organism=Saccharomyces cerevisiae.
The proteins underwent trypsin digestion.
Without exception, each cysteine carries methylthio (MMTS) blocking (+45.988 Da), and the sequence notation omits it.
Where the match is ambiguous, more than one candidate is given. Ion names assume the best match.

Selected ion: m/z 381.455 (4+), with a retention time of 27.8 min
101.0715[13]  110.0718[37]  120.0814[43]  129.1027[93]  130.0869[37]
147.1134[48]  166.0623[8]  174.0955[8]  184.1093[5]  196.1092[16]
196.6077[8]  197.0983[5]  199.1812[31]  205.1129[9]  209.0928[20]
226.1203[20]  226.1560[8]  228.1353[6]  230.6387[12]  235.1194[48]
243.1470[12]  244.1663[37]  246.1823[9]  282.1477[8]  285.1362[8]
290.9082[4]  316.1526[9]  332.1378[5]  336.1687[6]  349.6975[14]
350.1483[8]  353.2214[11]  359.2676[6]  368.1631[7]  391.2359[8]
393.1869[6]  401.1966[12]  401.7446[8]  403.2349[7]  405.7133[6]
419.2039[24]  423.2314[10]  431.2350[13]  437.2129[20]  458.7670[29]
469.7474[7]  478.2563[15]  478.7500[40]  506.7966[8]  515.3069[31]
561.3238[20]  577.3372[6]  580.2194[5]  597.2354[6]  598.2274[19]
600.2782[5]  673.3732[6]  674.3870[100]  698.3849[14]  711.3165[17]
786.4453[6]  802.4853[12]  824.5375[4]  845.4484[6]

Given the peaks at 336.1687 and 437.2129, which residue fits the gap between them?
The difference is 101.0442, which corresponds to threonine (T), residue mass 101.0477.

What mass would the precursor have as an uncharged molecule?
The m/z less the proton mass (1.00728), all multiplied by 4, is 1521.791 Da.

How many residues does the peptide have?
Length: 13 residues.

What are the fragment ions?
101.0715 is Q immonium, 110.0718 is H immonium, 120.0814 is F immonium, 129.1027 is y1-H2O, 130.0869 is y1-NH3, 147.1134 is y1, 235.1194 is b2, 246.1823 is y2, 316.1526 is internal SDL, 336.1687 is b3, 349.6975 is y6(2+), 359.2676 is y3, 419.2039 is b4-H2O, 423.2314 is y7(2+), 437.2129 is b4, 478.2563 is y8-H2O(2+), 478.7500 is y8-NH3(2+), 561.3238 is y5, 698.3849 is y6, 845.4484 is y7

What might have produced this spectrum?
PHTTLQFHSDLVK (confidence 99%)

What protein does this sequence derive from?
Protein ATP11, mitochondrial (ATP11, P32453), residues 232 to 244.

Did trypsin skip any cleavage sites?
None were missed.